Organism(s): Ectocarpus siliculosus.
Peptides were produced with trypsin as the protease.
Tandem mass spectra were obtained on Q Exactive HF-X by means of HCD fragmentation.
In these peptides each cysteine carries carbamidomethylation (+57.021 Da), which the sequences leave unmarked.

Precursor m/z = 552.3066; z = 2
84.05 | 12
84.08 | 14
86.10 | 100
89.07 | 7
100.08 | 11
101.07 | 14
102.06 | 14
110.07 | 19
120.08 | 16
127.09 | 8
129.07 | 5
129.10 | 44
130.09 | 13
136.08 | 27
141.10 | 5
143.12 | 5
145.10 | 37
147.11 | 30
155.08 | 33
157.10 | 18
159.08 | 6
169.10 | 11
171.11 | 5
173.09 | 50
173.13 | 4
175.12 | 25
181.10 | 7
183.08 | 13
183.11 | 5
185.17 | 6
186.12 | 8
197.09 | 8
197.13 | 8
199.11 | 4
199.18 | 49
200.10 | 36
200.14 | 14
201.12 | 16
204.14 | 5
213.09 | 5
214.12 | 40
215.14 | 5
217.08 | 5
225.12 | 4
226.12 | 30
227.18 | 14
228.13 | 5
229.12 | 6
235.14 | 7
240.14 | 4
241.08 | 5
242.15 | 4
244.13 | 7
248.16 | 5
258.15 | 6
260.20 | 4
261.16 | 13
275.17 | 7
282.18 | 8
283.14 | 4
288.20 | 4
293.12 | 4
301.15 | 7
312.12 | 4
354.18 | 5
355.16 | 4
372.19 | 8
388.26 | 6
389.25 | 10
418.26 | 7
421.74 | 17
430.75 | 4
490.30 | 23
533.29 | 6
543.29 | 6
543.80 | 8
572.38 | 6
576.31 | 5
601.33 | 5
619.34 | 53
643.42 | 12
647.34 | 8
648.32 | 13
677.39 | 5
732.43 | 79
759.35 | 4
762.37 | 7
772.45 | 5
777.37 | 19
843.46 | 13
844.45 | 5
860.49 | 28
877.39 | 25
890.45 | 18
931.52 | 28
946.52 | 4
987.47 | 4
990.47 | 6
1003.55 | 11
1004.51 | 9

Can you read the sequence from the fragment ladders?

Precursor m/z 552.3066 at 2+ works out to 1102.599 Da neutral mass.

y series from the C-terminal end, starting value H2O + H+ (19.018):
y1 175.12: +156.10 = R
y2 288.20: +113.08 = L/I
y3 389.25: +101.05 = T
y4 490.30: +101.05 = T
y5 619.34: +129.04 = E
y6 732.43: +113.09 = L/I
y7 860.49: +128.06 = Q
y8 931.52: +71.03 = A
From: last y ion; to: whole peptide (MH+); difference: 172.09 = a gap consistent with A + T

We read the b series from the N-terminus, starting from a proton (1.007):
b2 173.09: +172.08 = a gap consistent with A + T
b3 244.13: +71.04 = A
b4 372.19: +128.06 = Q

So far the sequence reads [172.08 Da]AQLETTLR, with masses in place of the unread parts. I and L are not distinguished.

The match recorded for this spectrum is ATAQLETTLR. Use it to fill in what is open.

172.08 = AT (calculated 172.085)
The whole peptide comes to 1102.598 Da, against 1102.599 measured.

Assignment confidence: very high
Peaks accounted for: 84.05 (imm. E-H2O); 86.10 (imm. L/I); 101.07 (imm. Q); 102.06 (imm. E); 145.10 (a2); 155.08 (b2-H2O); 173.09 (b2); 175.12 (y1); 197.13 (int TL-H2O); 200.10 (int AQ); 215.14 (int TL); 226.12 (b3-H2O); 242.15 (int QL); 244.13 (b3); 283.14 (int TAQ-H2O); 288.20 (y2); 301.15 (int TAQ); 354.18 (b4-H2O); 355.16 (b4-NH3); 372.19 (b4); 389.25 (y3); 421.74 (y7-H2O++); 430.75 (y7++); 490.30 (y4); 543.80 (precursor-NH3++); 601.33 (y5-H2O); 619.34 (y5); 732.43 (y6); 843.46 (y7-NH3); 860.49 (y7); 931.52 (y8)
Further peaks fit a co-eluting peptide: VGSSEAALLQK [z=2] - 147.11 (y1); 157.10 (b2); 275.17 (y2); 388.26 (y3); 572.38 (y5); 643.42 (y6); 946.52 (y9); 1003.55 (y10)